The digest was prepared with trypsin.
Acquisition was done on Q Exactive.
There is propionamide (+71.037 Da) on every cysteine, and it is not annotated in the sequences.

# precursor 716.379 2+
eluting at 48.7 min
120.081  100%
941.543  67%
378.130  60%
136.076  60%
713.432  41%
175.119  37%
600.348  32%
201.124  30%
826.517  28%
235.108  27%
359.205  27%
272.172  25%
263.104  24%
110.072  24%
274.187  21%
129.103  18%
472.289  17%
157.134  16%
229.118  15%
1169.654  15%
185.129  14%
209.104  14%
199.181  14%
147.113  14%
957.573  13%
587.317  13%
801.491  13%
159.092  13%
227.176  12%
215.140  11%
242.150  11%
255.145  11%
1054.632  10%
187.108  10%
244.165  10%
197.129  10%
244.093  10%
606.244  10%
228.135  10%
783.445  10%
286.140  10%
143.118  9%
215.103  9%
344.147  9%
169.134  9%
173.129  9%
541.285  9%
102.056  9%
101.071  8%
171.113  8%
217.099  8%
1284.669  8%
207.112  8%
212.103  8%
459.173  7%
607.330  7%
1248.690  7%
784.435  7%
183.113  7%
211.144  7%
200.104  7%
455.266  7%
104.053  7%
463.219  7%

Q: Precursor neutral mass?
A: Taking the proton mass 1.00728 off the m/z and then multiplying by 2 gives 1430.743 Da.

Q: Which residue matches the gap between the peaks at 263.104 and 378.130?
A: The spacing of 115.026 matches aspartate (D), whose residue mass is 115.027.

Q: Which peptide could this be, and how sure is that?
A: FDDIDLLQLSPR
Estimated probability: 99%

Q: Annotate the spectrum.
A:
immonium Q: 101.071
immonium F: 120.081
internal LS-CO: 173.129
y1: 175.119
internal LS-H2O: 183.113
internal LL-CO: 199.181
internal LS: 201.124
internal LL: 227.176
internal DI: 229.118
a2: 235.108
internal LQ: 242.150
y2-NH3: 255.145
b2: 263.104
y2: 272.172
internal DDI: 344.147
y3: 359.205
b3: 378.130
y4-NH3: 455.266
internal DDID: 459.173
y4: 472.289
y5: 600.348
b5: 606.244
y6: 713.432
y7: 826.517
y8: 941.543
y9: 1054.632
y10: 1169.654